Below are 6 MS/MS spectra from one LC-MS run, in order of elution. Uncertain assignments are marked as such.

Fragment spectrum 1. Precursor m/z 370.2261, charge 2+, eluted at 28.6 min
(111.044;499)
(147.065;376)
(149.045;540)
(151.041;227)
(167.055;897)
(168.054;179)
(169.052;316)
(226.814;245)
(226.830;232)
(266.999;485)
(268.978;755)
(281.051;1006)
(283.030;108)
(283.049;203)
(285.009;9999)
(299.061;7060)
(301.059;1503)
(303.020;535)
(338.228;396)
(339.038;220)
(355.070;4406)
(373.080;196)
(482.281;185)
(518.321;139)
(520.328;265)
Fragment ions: nothing assigned
Leading candidate: not identified

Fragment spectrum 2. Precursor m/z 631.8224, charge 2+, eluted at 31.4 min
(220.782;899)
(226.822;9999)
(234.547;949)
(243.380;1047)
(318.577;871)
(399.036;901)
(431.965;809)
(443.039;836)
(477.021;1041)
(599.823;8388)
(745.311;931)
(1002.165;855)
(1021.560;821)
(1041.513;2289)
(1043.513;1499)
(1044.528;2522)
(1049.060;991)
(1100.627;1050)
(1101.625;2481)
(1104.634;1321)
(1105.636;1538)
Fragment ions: nothing assigned
Leading candidate: no reliable match

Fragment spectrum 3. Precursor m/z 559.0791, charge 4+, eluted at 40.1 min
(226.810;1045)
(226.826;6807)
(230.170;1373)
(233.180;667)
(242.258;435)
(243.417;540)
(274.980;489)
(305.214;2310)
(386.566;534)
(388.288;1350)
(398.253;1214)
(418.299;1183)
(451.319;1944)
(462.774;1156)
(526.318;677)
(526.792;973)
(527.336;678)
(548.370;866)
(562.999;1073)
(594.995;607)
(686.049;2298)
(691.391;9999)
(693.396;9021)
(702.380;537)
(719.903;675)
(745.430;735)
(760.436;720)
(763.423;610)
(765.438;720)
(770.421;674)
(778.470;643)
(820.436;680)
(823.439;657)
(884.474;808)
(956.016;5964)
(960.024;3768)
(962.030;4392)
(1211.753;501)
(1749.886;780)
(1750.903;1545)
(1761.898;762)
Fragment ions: 451.32 y1 +K[+304.2071], 398.25 y4(2+) +TSR, 462.77 y5(2+) +E, 418.30 b1 +[+304.2071]-L, 719.90 b7(2+), 770.42 b8(2+) +T, 595.00 b10(3+) +SR, 778.47 y4-NH3, 305.21 intact tag
Leading candidate: [+304.2071]-LSENK[+304.2071]EETSRK[+304.2071]
Certainty: 0.80
Not ruled out: none

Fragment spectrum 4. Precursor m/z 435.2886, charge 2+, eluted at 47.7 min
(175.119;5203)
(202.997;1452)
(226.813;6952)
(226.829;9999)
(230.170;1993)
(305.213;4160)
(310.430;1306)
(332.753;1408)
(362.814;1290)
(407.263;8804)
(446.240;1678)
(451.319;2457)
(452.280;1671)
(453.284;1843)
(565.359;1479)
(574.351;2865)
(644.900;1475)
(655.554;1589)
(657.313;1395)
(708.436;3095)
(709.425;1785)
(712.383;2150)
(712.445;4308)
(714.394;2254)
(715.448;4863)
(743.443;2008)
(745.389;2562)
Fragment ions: nothing assigned
Leading candidate: unknown

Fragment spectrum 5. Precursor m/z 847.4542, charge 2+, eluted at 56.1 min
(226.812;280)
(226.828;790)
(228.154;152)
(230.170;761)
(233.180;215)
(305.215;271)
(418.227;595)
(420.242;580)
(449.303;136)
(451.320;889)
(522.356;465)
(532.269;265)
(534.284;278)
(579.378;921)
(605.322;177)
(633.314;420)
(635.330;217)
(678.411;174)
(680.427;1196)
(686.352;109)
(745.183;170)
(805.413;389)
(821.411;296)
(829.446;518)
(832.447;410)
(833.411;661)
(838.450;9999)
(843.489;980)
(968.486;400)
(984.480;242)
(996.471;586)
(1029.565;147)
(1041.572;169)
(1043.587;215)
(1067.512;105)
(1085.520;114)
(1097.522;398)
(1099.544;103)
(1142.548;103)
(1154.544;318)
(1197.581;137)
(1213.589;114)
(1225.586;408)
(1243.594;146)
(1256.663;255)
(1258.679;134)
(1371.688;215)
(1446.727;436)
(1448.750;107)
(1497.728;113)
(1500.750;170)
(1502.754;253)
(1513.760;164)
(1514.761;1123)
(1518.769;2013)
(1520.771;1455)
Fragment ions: nothing assigned
Leading candidate: not identified

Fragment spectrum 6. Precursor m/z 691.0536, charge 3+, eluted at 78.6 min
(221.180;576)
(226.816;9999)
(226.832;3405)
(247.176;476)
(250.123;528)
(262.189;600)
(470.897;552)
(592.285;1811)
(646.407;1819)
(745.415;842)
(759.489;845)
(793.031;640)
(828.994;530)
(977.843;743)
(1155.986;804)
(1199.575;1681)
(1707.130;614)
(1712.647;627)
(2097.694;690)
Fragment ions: nothing assigned
Leading candidate: unidentified

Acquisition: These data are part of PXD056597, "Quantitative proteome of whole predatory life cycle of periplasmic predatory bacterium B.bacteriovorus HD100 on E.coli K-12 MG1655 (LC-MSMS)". Sample: Bdellovibrio bacteriovorus HD100. The sample: strain: HD100 and K-12 MG1655; material: cell pellet; genotype: wild type; medium: Ca/HEPES buffer. Peptides were produced with trypsin as the protease. Spectra were acquired on Orbitrap Fusion Lumos.